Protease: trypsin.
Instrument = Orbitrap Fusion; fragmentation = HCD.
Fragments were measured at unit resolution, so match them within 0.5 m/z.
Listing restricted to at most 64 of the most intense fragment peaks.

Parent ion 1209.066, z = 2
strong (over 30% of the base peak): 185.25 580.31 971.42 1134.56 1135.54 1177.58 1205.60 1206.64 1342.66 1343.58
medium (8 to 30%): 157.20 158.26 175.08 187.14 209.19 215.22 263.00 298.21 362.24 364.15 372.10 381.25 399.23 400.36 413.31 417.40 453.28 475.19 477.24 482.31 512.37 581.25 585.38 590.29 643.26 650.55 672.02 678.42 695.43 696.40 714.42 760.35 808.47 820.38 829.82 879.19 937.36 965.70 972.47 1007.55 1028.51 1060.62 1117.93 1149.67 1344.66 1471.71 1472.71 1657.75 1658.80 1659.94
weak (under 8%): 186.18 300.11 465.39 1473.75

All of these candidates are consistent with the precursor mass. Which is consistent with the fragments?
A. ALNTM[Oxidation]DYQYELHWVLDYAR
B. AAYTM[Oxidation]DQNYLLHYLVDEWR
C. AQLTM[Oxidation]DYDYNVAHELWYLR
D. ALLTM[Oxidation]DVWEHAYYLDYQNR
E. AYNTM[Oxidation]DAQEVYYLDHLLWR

Answer: D (ALLTM[Oxidation]DVWEHAYYLDYQNR). b and y ions matched in the spectrum: 3 for A, 5 for B, 4 for C, 19 for D and 3 for E.

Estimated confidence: very high
Peak assignments: 580.31 [y4], 1205.60 [y9], 1206.64 [y9 isotope], 185.25 [b2], 971.42 [y7], 1134.56 [y8], 1342.66 [y10], 695.43 [y5], 972.47 [y7 isotope], 1471.71 [y11], 581.25 [y4 isotope], 399.23 [b4 or y3-H2O], 808.47 [y6], 157.20 [a2], 298.21 [b3], 678.42 [y5-NH3], 1657.75 [y12], 696.40 [y5 isotope], 175.08 [y1], 879.19 [y13²⁺], 672.02 [y10²⁺], 1060.62 [y16²⁺], 760.35 [b7], 417.40 [y3], 643.26 [b6-H2O], 381.25 [b4-H2O]